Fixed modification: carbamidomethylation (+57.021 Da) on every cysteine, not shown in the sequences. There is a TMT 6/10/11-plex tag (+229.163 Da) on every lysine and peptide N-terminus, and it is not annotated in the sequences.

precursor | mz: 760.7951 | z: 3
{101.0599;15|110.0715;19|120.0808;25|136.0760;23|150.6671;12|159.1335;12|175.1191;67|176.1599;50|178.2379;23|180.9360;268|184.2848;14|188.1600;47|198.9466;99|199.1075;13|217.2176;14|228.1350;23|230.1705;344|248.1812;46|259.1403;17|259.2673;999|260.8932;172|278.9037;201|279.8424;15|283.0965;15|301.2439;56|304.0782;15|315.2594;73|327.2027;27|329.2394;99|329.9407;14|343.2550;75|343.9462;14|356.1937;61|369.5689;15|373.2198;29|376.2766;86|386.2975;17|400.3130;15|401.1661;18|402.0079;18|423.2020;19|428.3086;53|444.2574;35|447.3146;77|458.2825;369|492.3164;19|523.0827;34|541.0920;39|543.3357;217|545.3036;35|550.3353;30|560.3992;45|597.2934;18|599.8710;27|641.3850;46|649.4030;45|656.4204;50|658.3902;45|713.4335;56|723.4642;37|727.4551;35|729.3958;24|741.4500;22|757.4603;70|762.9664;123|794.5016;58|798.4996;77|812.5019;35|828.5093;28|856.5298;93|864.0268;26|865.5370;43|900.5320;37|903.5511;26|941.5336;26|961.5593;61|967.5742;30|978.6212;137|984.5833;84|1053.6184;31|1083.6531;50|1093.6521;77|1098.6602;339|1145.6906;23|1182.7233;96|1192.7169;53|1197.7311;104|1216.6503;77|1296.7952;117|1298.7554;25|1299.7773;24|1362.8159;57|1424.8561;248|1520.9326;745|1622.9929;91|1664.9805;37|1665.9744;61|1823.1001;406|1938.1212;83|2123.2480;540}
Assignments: {"175.12": "y(1)+", "373.22": "y(3)+", "444.26": "y(4)+", "545.30": "y(5)+", "658.39": "y(6)+", "757.46": "y(7)+", "856.53": "y(8)+", "984.58": "y(9)+", "1083.65": "y(10)+", "1182.72": "y(11)+", "1823.10": "y(15)+", "1938.12": "y(16)+", "343.26": "b(1)+", "458.28": "b(2)+", "492.32": "b(5)++", "1098.66": "b(6)+", "1197.73": "b(7)+", "1296.80": "b(8)+", "1424.86": "b(9)+", "1622.99": "b(11)+", "259.14": "y(2)-NH3+", "356.19": "y(3)-NH3+", "315.26": "a(1)+", "327.20": "int(VVQ)", "641.39": "int(DPAK)", "230.17": "cleaved tag"}
Rank 1: IDPAKDVVQVVITAPTR
Confidence in the match: very high, 99%
Not ruled out: none
PTMs: only the fixed ones
Molecular formula: C97[13C]8H180N24[15N]2O29
Error: +0.7 ppm
From protein: DEAD-box ATP-dependent RNA helicase CshB (cshB, P54475)
Location: 66-82
Measured neutral mass: 2279.363 Da

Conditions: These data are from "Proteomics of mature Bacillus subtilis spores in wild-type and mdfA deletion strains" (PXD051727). Biological source: Bacillus subtilis PY79. Conditions of this sample: strain: PY79; material: mature spores; extract: high pH reversed-phase peptide fraction; fraction: 6. Proteolysis: trypsin. Spectra from Orbitrap Fusion.